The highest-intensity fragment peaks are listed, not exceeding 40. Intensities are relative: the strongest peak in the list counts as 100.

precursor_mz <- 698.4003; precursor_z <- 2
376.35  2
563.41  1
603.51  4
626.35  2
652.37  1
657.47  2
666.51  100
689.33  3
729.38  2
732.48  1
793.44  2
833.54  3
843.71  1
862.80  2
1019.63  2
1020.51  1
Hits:
1. [TMT6plex]-M[Oxidation]SVTEGGIK[TMT6plex], probability 0.90
Elemental formula: C54[13C]8H108N12[15N]2O19S; Precursor error: +1.1 ppm; Protein match: DNA-directed RNA polymerase II subunit RPB1 (POLR2A, P24928); Residues: 34-42; Organism: Homo sapiens
Fragment assignments: 603.51 y4, 833.54 y6, 689.33 precursor-H2O^2, 1019.63 y8, 376.35 y1, 793.44 b5

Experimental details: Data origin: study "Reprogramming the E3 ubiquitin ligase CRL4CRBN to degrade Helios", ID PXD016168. In terms of species, the sample is from Homo sapiens. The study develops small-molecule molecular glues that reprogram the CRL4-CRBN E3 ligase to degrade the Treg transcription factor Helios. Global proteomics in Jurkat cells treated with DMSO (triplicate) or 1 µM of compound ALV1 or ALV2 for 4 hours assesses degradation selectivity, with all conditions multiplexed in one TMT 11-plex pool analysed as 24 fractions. The sample: run type: fraction series; strain: Jurkat; material: cells; health: T-cell acute lymphoblastic leukemia cell line; time: 4 hours; tmt channels: vehicle (DMSO) x3, ALV1 1 µM, ALV2 1 µM; fraction: 3. For digestion, trypsin was used. Precursors were fragmented using CID; instrument: Orbitrap Fusion Lumos. Expect fragment mass errors of up to 0.5 m/z.